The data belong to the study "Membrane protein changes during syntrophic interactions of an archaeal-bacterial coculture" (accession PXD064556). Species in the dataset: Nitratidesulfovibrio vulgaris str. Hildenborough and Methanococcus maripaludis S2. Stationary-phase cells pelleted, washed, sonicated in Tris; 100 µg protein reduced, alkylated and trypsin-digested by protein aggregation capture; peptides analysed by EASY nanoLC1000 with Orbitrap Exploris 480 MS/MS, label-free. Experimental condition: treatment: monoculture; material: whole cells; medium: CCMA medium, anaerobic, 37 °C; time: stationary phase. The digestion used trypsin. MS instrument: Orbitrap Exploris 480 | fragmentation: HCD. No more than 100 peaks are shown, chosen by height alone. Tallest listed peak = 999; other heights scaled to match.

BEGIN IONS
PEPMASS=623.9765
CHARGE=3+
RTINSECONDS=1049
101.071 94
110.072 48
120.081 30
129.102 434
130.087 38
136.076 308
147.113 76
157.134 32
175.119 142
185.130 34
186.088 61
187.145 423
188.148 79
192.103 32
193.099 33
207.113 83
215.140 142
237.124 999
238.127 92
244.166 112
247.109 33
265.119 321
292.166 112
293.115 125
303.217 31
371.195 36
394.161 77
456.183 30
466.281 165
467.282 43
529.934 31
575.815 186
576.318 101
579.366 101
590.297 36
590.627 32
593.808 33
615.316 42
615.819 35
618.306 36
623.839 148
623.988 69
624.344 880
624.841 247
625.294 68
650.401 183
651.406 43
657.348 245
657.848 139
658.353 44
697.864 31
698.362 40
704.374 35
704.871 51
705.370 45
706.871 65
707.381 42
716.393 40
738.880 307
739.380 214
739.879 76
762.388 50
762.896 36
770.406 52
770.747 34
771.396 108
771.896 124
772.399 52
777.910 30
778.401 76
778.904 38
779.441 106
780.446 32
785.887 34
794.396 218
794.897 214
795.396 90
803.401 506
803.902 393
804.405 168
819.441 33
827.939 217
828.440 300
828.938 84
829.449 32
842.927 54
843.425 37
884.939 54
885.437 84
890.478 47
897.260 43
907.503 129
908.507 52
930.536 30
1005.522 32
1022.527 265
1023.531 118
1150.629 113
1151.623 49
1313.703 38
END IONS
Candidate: TYEYYKDQEAIYKR
Match confidence: confident, 99%
Modifications: none | Precursor mass error: +7.0 ppm | From protein: Diadenylate cyclase (dacZ, Q6LX73) | Observed mass: 1868.908 Da | Residues whose order the peaks leave open: none
Peak assignments:
ion	m/z
immonium Q	101.07
immonium Y	136.08
AI-CO internal	157.13
y1	175.12
AI internal	185.13
a2	237.12
a2 isotope	238.13
b2-H2O	247.11
b2	265.12
YK internal	292.17
YE internal	293.12
y2	303.22
b3	394.16
y3	466.28
y3 isotope	467.28
y9(2+)	575.82
y9(2+) isotope	576.32
y4	579.37
y5	650.40
y5 isotope	651.41
y10(2+)	657.35
y10(2+) isotope	657.85
y10(2+) 2nd isotope	658.35
y11(2+)	738.88
y11(2+) isotope	739.38
y11(2+) 2nd isotope	739.88
y6	779.44
y6 isotope	780.45
y12-H2O(2+)	794.40
y12-H2O(2+) isotope	794.90
y12-H2O(2+) 2nd isotope	795.40
y12(2+)	803.40
y12(2+) isotope	803.90
y12(2+) 2nd isotope	804.41
y13(2+)	884.94
y13(2+) isotope	885.44
y7-NH3	890.48
y7	907.50
y7 isotope	908.51
y8	1022.53
y8 isotope	1023.53
y9	1150.63
y9 isotope	1151.62